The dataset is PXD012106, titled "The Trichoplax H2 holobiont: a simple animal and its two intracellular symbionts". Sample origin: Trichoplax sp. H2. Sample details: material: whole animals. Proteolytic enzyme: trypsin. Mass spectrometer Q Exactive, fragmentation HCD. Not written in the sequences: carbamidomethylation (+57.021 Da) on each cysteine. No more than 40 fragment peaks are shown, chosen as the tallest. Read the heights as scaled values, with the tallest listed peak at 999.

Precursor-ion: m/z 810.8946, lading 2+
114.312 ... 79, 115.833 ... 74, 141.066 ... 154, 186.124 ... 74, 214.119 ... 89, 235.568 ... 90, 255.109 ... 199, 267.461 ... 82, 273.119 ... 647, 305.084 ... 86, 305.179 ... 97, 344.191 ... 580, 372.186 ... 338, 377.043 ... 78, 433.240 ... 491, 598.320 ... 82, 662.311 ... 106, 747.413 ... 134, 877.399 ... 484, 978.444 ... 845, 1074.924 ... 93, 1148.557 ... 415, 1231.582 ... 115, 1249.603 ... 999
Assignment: GTNVTGITSQNDGASAK
Confidence in the match: secure
Modified residues: none
Theoretical neutral mass: 1619.7751 Da
Explained intensity: 88%
Cleavages seen: 8 of 16
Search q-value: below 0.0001
Neutral mass: 1619.775 Da
Stretches of unproven order: G1-N3, G6-I7, S9-Q10, N11-D12, G13-A14, S15-K17
What each peak is:
* 141.066 = b2-H2O
* 186.124 = int. NV-CO
* 214.119 = int. NV
* 255.109 = b3-H2O
* 273.119 = b3
* 305.179 = y3
* 344.191 = a4
* 372.186 = b4
* 433.240 = y5
* 662.311 = y7
* 877.399 = y9
* 978.444 = y10
* 1148.557 = y12
* 1231.582 = y13-H2O
* 1249.603 = y13